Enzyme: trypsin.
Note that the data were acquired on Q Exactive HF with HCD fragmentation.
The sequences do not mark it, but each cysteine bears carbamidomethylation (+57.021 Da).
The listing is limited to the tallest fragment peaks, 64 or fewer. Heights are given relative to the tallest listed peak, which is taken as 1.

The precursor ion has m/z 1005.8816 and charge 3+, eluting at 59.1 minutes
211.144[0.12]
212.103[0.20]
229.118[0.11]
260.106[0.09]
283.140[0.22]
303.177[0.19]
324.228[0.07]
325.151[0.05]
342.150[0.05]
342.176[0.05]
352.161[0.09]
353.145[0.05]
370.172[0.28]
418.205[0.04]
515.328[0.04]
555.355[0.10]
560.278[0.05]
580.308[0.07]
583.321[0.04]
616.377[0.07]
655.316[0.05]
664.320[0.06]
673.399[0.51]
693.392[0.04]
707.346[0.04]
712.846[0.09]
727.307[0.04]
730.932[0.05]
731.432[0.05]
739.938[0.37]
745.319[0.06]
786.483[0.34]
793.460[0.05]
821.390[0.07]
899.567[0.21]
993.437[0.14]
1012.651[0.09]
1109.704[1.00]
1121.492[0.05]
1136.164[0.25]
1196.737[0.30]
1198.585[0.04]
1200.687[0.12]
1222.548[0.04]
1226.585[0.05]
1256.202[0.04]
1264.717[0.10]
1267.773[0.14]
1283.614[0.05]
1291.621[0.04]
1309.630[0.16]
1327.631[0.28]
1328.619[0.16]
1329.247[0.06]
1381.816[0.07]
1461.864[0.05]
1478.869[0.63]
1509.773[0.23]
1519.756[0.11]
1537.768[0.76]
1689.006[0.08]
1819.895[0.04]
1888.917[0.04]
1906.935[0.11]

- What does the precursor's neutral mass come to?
  Subtract 1.00728 from the m/z and multiply the result by 3: 3014.623 Da.

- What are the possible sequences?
  EVMQQEPDRITPIPNASPLLLGTINLR [99%]

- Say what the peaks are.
  - PI internal, 211.144
- PN internal, 212.103
- b2, 229.118
- MQ internal, 260.106
- PNA internal, 283.140
- PLL internal, 324.228
- b3-H2O, 342.150
- PNAS internal, 370.172
- y4, 515.328
- y10^2, 555.355
- PIPNAS internal, 580.308
- PDRIT internal, 583.321
- y5, 616.377
- b11-H2O^2, 655.316
- b11^2, 664.320
- y6, 673.399
- b12^2, 712.846
- b6-H2O, 727.307
- y14-H2O^2, 730.932
- y14-NH3^2, 731.432
- y14^2, 739.938
- b6, 745.319
- y7, 786.483
- y8, 899.567
- y9, 1012.651
- y10, 1109.704
- y21^2, 1136.164
- y11, 1196.737
- a10, 1198.585
- y22^2, 1200.687
- b10, 1226.585
- y23-NH3^2, 1256.202
- y23^2, 1264.717
- y12, 1267.773
- b11-H2O, 1309.630
- b11, 1327.631
- y13, 1381.816
- y14, 1478.869
- a13, 1509.773
- b13-H2O, 1519.756
- b13, 1537.768
- y16, 1689.006
- b16, 1819.895
- b17-H2O, 1888.917
- b17, 1906.935

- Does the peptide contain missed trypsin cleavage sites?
  1 left uncut: after R9.

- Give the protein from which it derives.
  Slr1043 protein (slr1043, P73007), residues 56 to 82.

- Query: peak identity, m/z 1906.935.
  The signal at m/z 1906.935 corresponds to b17, namely the first 17 residues (EVMQQEPDRITPIPNAS), charge 1+.

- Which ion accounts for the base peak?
  The peak at m/z 1109.704 is y10: the last 10 residues (PLLLGTINLR), charge 1+.